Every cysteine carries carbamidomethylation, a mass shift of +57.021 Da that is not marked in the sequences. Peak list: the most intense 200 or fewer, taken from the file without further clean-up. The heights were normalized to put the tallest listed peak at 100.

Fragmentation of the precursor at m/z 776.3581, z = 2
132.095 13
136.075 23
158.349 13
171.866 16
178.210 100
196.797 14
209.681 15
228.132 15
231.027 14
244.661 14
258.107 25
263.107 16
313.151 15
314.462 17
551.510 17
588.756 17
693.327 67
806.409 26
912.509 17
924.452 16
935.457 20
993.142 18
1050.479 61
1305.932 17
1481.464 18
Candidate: AGEMLDELSTGWSR
Certainty: high, 90%
Formula: C65H102N18O24S
Calculated mass: 1550.7035 Da
Matched intensity: 33%
Residues the ladder does not order: A1-E3, M4-L5, S9-R14
Peaks accounted for: {"693.327": "y6", "1050.479": "y9", "806.409": "y7", "258.107": "b3", "935.457": "y8"}

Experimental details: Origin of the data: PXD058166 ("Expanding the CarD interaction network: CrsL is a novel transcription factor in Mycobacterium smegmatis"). The sample comes from Mycolicibacterium smegmatis. Experimental condition: material: cells; genotype: wild type (untagged); time: stationary phase (24 h); medium: Middlebrook 7H9 with 0.2% glycerol and 0.05% Tween 80; extract: anti-FLAG immunoprecipitation eluate. Enzymatic digestion was performed using trypsin. Instrument: Orbitrap Fusion Lumos (fragmentation by HCD).